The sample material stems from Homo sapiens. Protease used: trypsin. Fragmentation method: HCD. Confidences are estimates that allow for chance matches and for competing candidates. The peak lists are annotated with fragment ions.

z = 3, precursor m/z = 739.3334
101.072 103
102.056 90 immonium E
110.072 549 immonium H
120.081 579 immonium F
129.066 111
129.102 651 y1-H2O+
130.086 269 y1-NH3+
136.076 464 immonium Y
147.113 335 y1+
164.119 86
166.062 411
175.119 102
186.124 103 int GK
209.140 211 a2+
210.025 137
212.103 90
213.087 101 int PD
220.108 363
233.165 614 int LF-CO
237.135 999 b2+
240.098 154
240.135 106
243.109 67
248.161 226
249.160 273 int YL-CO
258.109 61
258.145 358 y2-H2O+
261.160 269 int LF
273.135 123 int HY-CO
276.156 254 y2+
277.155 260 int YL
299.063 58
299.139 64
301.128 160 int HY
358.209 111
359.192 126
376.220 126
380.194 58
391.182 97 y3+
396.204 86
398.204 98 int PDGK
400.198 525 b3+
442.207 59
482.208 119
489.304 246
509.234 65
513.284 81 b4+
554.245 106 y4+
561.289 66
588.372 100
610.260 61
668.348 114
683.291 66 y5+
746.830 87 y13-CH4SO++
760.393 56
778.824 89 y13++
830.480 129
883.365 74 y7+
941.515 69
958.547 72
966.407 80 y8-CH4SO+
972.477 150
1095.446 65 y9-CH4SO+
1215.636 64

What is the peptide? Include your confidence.
  VHYLFPDGKEM(+15.99)AEEYDEK (confidence 0.99)

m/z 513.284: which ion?
The ion observed at m/z 513.284 is b4+. It represents the first 4 residues (VHYL), charge 1+.

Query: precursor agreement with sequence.
The mass error is +0.2 ppm, as the calculated m/z is 739.3333.